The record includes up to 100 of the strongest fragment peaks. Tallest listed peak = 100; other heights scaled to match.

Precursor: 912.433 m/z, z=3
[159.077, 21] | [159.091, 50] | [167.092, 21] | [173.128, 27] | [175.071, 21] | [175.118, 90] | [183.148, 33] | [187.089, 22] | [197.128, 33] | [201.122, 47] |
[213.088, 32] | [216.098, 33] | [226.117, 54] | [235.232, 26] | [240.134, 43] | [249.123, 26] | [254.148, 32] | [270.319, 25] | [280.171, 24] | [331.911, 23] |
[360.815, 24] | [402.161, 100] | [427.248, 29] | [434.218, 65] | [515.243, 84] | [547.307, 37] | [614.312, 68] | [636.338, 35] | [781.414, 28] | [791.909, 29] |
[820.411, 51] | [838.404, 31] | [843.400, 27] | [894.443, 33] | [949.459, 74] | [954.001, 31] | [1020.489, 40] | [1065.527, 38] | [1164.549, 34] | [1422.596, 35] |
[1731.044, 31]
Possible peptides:
1. (cam)-SAADLVIESLEQDGTEAESWLC(cam)VR	long shot
Observed mass: 2734.277 Da
Marked peaks: internal GT 159.08; W immonium 159.09; internal SL-CO 173.13; y1 175.12; internal SL 201.12; b2 216.10; b4 402.16; y3 434.22; b5 515.24; y4 547.31; b6 614.31; y6 820.41; y7 949.46; y8 1020.49

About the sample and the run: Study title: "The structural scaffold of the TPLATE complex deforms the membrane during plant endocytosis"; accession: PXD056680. The biological source of the sample is Arabidopsis thaliana. Proteins were proteolysed with trypsin.